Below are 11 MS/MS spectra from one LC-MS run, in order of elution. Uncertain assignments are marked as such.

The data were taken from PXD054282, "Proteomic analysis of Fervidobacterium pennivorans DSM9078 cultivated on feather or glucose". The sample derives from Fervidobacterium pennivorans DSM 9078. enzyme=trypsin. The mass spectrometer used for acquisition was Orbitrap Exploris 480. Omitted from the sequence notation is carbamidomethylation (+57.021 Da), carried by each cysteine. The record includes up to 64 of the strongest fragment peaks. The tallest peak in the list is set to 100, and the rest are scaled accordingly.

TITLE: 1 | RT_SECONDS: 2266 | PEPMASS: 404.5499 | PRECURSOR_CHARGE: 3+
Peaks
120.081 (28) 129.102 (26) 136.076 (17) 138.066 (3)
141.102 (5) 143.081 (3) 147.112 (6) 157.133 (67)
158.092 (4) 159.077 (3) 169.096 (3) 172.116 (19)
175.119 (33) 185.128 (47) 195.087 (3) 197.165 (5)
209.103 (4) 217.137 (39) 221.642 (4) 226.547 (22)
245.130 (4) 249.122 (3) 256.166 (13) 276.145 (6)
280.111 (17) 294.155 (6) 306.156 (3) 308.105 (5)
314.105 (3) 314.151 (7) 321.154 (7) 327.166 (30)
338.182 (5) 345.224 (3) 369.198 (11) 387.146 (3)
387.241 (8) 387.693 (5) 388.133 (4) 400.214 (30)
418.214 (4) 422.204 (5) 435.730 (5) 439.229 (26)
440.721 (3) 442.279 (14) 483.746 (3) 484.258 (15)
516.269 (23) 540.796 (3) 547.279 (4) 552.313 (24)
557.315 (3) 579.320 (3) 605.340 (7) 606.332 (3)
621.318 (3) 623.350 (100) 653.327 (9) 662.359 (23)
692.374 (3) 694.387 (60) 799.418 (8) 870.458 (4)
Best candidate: MLPAHGYPGLR [99%]
Matched intensity: 25%
Termini: one end was not made by the enzyme
Fragment matches: 136.076 imm Y, 158.092 y1-NH3, 175.119 y1, 217.137 a2, 221.642 y4(2+), 245.130 b2, 306.156 int(PAH), 345.224 y3, 400.214 y7(2+), 435.730 y8(2+), 442.279 y4, 484.258 y9(2+), 540.796 y10(2+), 605.340 y5, 662.359 y6, 799.418 y7, 870.458 y8

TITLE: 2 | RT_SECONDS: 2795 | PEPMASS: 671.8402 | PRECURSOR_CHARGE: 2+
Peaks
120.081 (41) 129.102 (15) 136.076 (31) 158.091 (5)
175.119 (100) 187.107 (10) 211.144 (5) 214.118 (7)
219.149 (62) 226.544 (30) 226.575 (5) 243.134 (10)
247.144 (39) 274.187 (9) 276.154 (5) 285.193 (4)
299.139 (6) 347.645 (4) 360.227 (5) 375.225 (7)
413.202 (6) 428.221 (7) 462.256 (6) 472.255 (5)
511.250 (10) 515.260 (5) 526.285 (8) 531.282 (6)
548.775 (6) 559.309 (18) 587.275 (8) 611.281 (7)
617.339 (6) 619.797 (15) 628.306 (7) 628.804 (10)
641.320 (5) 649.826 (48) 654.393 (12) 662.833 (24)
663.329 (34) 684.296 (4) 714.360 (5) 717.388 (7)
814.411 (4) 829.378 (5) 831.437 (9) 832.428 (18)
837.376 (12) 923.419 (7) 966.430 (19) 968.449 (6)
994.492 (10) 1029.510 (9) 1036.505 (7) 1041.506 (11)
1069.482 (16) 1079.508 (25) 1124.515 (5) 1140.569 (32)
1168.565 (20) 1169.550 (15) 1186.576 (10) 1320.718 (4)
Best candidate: FVIETNAGNTVR, carrying a sodium ion in place of a proton (+21.982 Da) at an undetermined site [90%]
Fragment matches: 120.081 imm F, 158.091 y1-NH3, 175.119 y1, 219.149 a2, 247.144 b2, 274.187 y2, 360.227 b3, 472.255 y4-NH3, 511.250 b4, 548.775 y10(2+), 617.339 y6, 662.833 p-H2O(2+), 663.329 p-NH3(2+), 714.360 y7-NH3, 814.411 y8-H2O, 832.428 y8, 837.376 b8-NH3, 966.430 y9-NH3, 968.449 b9, 1069.482 b10, 1079.508 y10-NH3, 1140.569 a11, 1168.565 b11

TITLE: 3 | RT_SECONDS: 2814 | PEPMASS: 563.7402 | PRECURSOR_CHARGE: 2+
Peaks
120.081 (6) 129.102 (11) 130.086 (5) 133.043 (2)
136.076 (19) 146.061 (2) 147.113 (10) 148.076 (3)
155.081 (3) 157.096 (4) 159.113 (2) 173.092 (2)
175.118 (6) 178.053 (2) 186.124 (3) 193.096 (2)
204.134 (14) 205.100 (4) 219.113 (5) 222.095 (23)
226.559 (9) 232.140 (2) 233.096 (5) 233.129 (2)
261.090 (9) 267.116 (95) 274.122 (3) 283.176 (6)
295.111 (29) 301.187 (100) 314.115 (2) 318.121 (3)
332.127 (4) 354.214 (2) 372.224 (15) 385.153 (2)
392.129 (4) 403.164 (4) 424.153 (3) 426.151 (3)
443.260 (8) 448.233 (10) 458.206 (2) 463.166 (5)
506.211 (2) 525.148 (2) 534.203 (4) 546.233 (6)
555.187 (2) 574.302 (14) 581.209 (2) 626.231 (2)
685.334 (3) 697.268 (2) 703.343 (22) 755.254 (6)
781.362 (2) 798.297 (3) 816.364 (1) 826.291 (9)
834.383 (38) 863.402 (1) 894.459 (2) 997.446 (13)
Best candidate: no reliable match

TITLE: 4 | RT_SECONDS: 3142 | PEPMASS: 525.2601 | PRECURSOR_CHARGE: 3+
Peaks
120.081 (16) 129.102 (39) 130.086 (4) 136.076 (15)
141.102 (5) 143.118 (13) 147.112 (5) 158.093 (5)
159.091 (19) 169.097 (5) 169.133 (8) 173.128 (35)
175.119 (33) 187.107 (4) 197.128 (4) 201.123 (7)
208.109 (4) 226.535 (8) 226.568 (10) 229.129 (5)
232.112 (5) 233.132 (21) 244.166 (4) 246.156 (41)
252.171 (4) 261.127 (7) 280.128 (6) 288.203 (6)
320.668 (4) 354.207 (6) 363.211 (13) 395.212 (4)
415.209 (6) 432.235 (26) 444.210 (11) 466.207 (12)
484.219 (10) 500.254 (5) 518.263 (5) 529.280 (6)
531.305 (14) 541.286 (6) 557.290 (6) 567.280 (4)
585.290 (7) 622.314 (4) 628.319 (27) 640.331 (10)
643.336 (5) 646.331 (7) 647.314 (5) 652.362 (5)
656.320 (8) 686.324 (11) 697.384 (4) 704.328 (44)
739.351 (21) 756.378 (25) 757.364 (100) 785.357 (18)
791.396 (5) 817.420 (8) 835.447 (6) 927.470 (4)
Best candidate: M(+15.99)LKEEGIEN(-17.03)VWAR [75%]
Fragment matches: 158.093 y1-NH3, 159.091 imm W, 175.119 y1, 197.128 b2-CH4SO, 208.109 y3-NH3(2+), 229.129 y2-NH3, 233.132 a2, 246.156 y2, 261.127 b2, 415.209 y3-NH3, 432.235 y3, 444.210 int(KEEG), 500.254 b4-H2O, 518.263 b4, 531.305 y4, 628.319 y5, 640.331 b6-CH4SO, 647.314 b5, 686.324 b6-H2O, 704.328 b6, 739.351 y6-H2O, 757.364 y6, 817.420 b7, 927.470 y8

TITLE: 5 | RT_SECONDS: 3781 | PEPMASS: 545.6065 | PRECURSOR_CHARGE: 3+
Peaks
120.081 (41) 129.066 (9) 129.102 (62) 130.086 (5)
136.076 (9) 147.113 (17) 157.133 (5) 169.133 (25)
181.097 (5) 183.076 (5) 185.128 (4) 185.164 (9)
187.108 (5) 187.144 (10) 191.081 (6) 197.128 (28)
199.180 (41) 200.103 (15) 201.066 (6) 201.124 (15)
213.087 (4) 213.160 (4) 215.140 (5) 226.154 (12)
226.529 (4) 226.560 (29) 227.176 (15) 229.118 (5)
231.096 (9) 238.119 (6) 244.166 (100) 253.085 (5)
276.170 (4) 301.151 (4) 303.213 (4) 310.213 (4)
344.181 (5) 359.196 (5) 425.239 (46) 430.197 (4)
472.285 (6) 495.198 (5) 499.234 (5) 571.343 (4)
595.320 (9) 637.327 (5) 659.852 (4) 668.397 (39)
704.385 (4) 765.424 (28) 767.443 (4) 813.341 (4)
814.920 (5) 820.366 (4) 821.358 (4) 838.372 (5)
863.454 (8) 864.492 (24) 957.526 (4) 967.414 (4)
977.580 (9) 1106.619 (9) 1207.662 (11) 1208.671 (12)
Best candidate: AGFKW(+31.99)DTEPVIDPK [85%]
Matched intensity: 44%
Fragment matches: 120.081 imm F, 129.066 b2, 129.102 y1-H2O, 130.086 y1-NH3, 147.113 y1, 226.154 y2-H2O, 244.166 y2, 310.213 int(PVI), 359.196 y3, 425.239 int(PVID), 571.343 y5, 668.397 y6, 820.366 b7-H2O, 838.372 b7, 967.414 b8

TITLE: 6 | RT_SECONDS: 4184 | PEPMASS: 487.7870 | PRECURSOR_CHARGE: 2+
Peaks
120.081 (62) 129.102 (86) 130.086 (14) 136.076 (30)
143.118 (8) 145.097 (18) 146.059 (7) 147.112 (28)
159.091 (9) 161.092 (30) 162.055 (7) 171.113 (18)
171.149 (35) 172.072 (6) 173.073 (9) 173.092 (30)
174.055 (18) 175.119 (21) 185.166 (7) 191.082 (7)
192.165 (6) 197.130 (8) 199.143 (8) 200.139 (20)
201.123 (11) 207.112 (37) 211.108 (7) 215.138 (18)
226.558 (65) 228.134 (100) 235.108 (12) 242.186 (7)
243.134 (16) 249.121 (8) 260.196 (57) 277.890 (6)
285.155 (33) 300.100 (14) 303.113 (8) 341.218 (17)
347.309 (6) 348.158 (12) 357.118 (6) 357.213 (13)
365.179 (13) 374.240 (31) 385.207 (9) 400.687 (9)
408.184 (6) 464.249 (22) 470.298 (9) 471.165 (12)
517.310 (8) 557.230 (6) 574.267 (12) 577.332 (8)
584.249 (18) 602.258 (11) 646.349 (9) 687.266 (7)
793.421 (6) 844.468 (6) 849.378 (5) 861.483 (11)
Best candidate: IGNLIVW(+31.99)K [90%]
Matched intensity: 22%
Fragment matches: 129.102 y1-H2O, 130.086 y1-NH3, 143.118 a2, 147.112 y1, 159.091 imm W, 171.113 b2, 285.155 b3, 348.158 y2-NH3, 365.179 y2, 464.249 y3, 577.332 y4, 861.483 y7

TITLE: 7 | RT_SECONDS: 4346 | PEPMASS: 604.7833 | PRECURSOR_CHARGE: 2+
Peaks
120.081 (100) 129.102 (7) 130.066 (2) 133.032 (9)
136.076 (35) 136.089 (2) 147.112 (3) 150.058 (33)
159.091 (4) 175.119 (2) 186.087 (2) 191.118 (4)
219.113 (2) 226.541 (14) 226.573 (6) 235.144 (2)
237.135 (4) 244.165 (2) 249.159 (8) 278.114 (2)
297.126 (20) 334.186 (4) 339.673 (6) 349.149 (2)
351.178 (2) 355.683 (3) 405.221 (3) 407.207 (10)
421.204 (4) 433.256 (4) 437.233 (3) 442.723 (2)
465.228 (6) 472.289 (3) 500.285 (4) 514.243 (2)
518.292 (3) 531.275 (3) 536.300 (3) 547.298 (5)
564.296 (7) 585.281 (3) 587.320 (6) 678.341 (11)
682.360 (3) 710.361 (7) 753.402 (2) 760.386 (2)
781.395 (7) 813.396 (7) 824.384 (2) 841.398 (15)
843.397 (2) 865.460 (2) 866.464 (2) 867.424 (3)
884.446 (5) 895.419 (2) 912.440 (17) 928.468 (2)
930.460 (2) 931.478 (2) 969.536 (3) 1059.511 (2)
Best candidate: MPVHVNYAFM [99%]
Matched intensity: 68%
Termini: one end was not made by the enzyme
Fragment matches: 120.081 imm F, 136.076 imm Y, 150.058 y1, 191.118 int(AF-CO), 219.113 int(AF), 237.135 int(VH), 278.114 int(NY), 297.126 y2, 334.186 int(PVH), 339.673 b6(2+), 349.149 int(NYA), 351.178 int(HVN), 421.204 b7(2+), 433.256 int(PVHV), 437.233 a4, 465.228 b4, 514.243 int(HVNY), 536.300 a5, 547.298 int(PVHVN), 564.296 b5, 678.341 b6, 710.361 int(PVHVNY), 841.398 b7, 884.446 a8, 895.419 b8-NH3, 912.440 b8, 1059.511 b9

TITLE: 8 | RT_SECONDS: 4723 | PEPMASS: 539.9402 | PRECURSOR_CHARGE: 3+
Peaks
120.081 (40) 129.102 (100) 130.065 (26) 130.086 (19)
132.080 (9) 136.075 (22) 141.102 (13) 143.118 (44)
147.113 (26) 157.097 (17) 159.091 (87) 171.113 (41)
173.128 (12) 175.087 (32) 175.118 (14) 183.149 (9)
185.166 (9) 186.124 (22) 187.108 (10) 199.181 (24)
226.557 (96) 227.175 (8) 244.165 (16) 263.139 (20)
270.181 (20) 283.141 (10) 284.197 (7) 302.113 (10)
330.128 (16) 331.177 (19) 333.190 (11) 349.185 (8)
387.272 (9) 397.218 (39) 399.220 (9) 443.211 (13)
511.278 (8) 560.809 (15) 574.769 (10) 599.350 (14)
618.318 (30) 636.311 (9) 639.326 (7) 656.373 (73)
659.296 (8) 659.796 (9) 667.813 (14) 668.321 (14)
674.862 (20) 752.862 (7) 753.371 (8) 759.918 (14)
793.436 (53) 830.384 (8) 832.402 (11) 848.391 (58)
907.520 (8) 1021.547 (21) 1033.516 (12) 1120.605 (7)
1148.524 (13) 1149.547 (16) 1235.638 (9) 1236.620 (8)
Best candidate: IGLWDGKPDTWW(+15.99)K [60%] / IGLWDGKPDTW(+15.99)WK [10%] / LGLWDGKPDTW(+15.99)WK [10%]
Fragment matches (best match): 129.102 y1-H2O, 130.086 y1-NH3, 143.118 a2, 147.113 y1, 159.091 imm W, 171.113 b2, 284.197 b3, 331.177 y2-H2O, 349.185 y2, 574.769 y9(2+), 636.311 y4, 659.296 y10-NH3(2+), 659.796 y10-NH3(2+) 13C, 667.813 y10(2+), 752.862 y12(2+), 753.371 y12(2+) 13C, 830.384 y6-H2O, 848.391 y6, 1033.516 y8, 1148.524 y9

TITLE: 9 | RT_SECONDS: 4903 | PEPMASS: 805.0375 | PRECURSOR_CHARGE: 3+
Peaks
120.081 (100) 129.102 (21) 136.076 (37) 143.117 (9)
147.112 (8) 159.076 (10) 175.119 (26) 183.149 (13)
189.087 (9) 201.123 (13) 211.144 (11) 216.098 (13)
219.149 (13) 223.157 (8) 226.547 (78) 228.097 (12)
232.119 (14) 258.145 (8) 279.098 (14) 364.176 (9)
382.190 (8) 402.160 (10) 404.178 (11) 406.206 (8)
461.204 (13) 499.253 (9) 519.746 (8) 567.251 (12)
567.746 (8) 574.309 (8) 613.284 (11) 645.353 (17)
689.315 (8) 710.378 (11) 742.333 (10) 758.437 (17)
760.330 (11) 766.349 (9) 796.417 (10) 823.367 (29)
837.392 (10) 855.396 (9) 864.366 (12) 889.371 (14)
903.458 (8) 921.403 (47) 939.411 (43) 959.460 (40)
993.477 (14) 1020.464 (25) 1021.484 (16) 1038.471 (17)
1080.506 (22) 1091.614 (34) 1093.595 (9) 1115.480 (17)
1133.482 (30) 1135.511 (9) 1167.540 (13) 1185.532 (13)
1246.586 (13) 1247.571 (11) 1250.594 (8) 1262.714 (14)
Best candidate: none found

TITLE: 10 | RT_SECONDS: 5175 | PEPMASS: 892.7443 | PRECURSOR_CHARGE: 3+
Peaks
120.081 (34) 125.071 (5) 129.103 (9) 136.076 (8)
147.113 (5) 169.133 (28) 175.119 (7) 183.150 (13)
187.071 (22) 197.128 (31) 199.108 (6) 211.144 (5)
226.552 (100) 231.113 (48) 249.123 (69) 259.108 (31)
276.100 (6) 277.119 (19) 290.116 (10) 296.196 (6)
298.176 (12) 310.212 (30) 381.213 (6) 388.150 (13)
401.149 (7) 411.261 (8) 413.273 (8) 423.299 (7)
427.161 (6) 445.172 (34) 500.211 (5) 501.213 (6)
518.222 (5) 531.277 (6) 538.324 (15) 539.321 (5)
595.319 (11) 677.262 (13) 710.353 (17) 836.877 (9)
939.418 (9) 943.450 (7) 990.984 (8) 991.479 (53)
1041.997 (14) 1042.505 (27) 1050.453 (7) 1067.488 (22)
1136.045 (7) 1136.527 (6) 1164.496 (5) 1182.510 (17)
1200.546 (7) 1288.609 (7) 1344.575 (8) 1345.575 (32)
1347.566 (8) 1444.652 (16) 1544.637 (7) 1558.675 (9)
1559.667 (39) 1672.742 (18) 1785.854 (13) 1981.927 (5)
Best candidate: EFEGMTPVLIDVYDQNDN(+0.98)RYEK [98%]
Matched intensity: 71%
Fragment matches: 120.081 imm F, 129.103 y1-H2O, 136.076 imm Y, 147.113 y1, 169.133 int(PV-CO), 187.071 int(EG), 197.128 int(PV), 199.108 int(TP), 249.123 a2, 259.108 b2-H2O, 277.119 b2, 290.116 int(GMT), 298.176 int(TPV), 310.212 int(PVL), 388.150 b3-H2O, 411.261 int(TPVL), 423.299 int(PVLI), 445.172 b4-H2O, 538.324 int(PVLID), 595.319 y4, 677.262 b6-H2O, 710.353 y5, 836.877 y13(2+), 939.418 y7, 991.479 y16(2+), 1041.997 y17(2+), 1042.505 y17(2+) 13C, 1050.453 y8-NH3, 1067.488 y8, 1136.045 y19(2+), 1164.496 y9-H2O, 1182.510 y9, 1200.546 y20(2+), 1345.575 y10, 1444.652 y11, 1559.667 y12, 1672.742 y13, 1785.854 y14, 1981.927 y16

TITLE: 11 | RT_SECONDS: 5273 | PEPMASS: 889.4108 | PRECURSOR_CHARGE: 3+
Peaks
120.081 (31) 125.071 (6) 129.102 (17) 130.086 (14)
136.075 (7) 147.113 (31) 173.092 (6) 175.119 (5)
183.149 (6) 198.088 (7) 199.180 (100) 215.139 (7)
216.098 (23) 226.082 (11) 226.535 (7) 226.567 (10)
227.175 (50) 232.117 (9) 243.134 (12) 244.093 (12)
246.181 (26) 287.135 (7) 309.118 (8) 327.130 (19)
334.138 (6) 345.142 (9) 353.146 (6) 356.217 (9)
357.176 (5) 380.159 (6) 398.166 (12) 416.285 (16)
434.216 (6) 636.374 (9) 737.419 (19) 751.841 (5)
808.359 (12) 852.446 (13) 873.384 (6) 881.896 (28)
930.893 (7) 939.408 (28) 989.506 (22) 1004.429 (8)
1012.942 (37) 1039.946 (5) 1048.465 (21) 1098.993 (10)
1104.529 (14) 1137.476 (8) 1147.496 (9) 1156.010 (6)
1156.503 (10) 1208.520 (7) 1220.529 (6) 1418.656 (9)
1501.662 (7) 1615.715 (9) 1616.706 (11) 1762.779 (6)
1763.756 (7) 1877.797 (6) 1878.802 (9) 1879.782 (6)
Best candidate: LLENTAFDFNGN(-17.03)GWDHDTGYGLVK [55%] / LLENTAFDFN(-17.03)GNGWDHDTGYGLVK [20%]
Localization is not certain.
Fragment matches (best match): 120.081 imm F, 129.102 y1-H2O, 130.086 y1-NH3, 136.075 imm Y, 147.113 y1, 173.092 int(TA), 198.088 int(NT-H2O), 199.180 a2, 215.139 int(LE-CO), 216.098 int(NT), 226.082 int(EN-H2O), 227.175 b2, 243.134 int(LE), 244.093 int(EN), 246.181 y2, 287.135 int(NTA), 327.130 int(ENT-H2O), 334.138 int(AFD), 345.142 int(ENT), 356.217 b3, 357.176 int(LEN), 416.285 y4, 636.374 y6, 737.419 y7, 808.359 y15(2+), 852.446 y8, 873.384 y16-NH3(2+), 881.896 y16(2+), 930.893 y17-NH3(2+), 939.408 y17(2+), 989.506 y9, 1004.429 y18-NH3(2+), 1012.942 y18(2+), 1039.946 y19-NH3(2+), 1048.465 y19(2+), 1098.993 y20(2+), 1104.529 y10, 1147.496 y21-NH3(2+), 1156.010 y21(2+), 1156.503 y21(2+) 13C, 1220.529 y22(2+), 1501.662 y14, 1615.715 y15, 1616.706 y15 13C, 1762.779 y16, 1877.797 y17, 1878.802 y17 13C